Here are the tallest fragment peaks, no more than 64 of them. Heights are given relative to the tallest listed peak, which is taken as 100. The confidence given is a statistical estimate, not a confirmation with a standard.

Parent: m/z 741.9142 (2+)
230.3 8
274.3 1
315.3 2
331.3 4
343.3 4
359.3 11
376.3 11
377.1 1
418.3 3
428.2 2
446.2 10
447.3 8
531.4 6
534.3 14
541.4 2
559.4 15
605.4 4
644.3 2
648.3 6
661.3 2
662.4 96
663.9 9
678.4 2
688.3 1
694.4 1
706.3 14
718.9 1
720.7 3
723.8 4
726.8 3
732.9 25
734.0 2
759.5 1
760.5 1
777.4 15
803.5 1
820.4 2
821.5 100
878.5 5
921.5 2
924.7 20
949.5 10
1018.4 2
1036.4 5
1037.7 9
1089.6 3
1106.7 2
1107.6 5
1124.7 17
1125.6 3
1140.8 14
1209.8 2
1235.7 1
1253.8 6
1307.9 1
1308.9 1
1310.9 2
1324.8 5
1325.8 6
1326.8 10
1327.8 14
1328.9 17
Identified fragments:
376.3	y1+
534.3	y3+
605.4	y4+
662.4	y5+
777.4	y6+
924.7	y7+
1037.7	y8+
1124.7	y9+
359.3	b1+
446.2	b2+
559.4	b3+
706.3	b4+
821.5	b5+
878.5	b6+
949.5	b7+
1036.4	b8+
644.3	y5-H2O+
759.5	y6-H2O+
428.2	b2-H2O+
541.4	b3-H2O+
1089.6	b9-H2O+
331.3	a1+
418.3	a2+
531.4	a3+
678.4	a4+
921.5	a7+
732.9	precursor-H2O++
377.1	y1+ isotope
1125.6	y9+ isotope
Best hit: [+229.1629]-ESLFDGASAK[+229.1629]
Confidence: 0.99
Could also be: none
Mods: a TMT 6/10/11-plex tag on the N-terminus and a TMT 6/10/11-plex tag on K10
Intensity explained: 74%
Bonds covered: 9 of 9
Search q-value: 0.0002
Protein: Kinesin-associated protein 3 (PAPYR_283, A0ABQ8UZ41)
Organism: Paratrimastix pyriformis
Precursor neutral mass: 1481.814 Da
Residues the ladder does not order: none

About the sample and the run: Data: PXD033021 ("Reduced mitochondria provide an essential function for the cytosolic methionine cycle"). The sample derives from Paratrimastix pyriformis. The sample: material: cells; tmt channels: differential centrifugation subcellular fractions (LOPIT). Proteins were cut into peptides with trypsin. The mass spectrometer used was Orbitrap Fusion, with CID as the fragmentation method. Expect fragment mass errors of up to 0.5 m/z.